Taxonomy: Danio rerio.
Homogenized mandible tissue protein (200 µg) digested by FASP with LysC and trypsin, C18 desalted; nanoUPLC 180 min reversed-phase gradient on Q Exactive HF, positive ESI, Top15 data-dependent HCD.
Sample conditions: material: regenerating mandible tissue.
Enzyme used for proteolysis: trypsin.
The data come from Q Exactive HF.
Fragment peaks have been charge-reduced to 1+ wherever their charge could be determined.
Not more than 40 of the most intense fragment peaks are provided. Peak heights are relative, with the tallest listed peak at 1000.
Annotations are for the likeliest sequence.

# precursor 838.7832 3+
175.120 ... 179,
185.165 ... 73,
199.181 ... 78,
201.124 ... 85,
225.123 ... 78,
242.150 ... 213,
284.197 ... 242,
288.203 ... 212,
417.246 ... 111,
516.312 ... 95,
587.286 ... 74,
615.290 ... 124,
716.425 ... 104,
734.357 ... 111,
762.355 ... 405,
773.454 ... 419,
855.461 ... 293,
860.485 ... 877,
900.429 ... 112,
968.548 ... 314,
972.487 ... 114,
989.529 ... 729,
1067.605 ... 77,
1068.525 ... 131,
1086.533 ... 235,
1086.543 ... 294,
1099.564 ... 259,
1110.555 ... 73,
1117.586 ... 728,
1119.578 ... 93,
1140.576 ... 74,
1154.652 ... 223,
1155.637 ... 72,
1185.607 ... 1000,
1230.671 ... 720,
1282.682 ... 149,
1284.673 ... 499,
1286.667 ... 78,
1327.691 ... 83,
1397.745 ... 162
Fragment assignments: y1+ 175.120 | SL internal 201.124 | IQ internal 242.150 | y2+ 288.203 | y3+ 417.246 | y4+ 516.312 | b5+ 615.290 | y6+ 716.425 | b6+ 762.355 | y7+ 773.454 | y8+ 860.485 | b8+ 972.487 | y9+ 989.529 | b9-H2O+ 1068.525 | b9+ 1086.533 | y10-H2O+ 1099.564 | y10+ 1117.586 | b10+ 1185.607 | y11+ 1230.671 | b11+ 1284.673 | b12+ 1397.745
Ranked matches:
1. SVYAH(+57.02)FPINVVIQESGSLVEIR (confidence 55%)
2. (+57.02)-SVYAHFPINVVIQESGSLVEIR (confidence 15%)
Neutral mass: 2513.328 Da